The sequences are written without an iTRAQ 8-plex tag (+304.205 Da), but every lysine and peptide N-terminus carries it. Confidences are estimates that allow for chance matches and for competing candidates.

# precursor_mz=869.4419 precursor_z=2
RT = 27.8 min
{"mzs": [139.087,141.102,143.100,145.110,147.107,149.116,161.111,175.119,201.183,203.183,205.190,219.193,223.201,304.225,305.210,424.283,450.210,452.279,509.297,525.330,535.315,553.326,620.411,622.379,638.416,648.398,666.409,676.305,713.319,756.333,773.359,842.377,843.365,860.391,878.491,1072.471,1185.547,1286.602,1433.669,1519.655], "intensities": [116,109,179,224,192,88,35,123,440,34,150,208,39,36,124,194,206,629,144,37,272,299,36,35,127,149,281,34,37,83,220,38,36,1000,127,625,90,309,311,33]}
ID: FTLPDSPPESMGR [confident, 99%]
Modifications: only the fixed ones; Matched intensity: 67%; Cleavages seen: 8 of 12; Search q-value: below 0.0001; Measured neutral mass: 1736.869 Da
Assigned peaks:
175.119: y(1)
450.210: y(4)
676.305: y(6)
773.359: y(7)
860.391: y(8)
1072.471: y(10)
1185.547: y(11)
1286.602: y(12)
452.279: b(1)
553.326: b(2)
666.409: b(3)
878.491: b(5)
756.333: y(7)-NH3
842.377: y(8)-H2O
843.365: y(8)-NH3
535.315: b(2)-H2O
648.398: b(3)-H2O
424.283: a(1)
525.330: a(2)
638.416: a(3)
305.210: tag ion

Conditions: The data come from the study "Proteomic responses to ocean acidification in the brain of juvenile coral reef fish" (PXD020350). The analysed material came from Acanthochromis polyacanthus. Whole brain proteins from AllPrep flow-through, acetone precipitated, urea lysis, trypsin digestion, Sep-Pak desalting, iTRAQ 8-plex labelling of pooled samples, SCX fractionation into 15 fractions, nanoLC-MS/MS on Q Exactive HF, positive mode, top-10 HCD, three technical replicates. Sample conditions: material: whole brain; time: juvenile, 5 weeks old; extract: protein, tryptic peptides, SCX fractionated; mixed channels: control and elevated CO2 (short-term, long-term, inter-generational) for sensitive and tolerant parental phenotypes. Protease used: trypsin. Analysis was carried out on Q Exactive HF.